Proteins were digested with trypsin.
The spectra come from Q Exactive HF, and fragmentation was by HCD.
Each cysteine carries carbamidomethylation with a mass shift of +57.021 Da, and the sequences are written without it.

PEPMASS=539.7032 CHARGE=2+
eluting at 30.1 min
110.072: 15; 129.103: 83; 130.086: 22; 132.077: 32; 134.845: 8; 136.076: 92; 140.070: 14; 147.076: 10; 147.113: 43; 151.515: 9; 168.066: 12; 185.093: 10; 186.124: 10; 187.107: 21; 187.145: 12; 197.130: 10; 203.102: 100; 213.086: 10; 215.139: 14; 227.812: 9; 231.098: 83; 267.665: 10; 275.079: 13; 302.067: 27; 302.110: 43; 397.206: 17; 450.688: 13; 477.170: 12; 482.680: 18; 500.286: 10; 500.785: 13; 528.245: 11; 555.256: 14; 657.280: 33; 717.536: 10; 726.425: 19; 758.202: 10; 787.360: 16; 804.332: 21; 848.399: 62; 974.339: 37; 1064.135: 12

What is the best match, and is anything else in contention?
#1 NCM(ox)EMSYK (confidence 99%)

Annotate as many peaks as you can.
129.103: y1-H2O
130.086: y1-NH3
136.076: Imm-Y
147.113: y1
275.079: b2
397.206: y3
482.680: y7++
528.245: y4

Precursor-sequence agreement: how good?
Error -1.0 ppm vs. calculated m/z 539.7037.

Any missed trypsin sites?
No, none.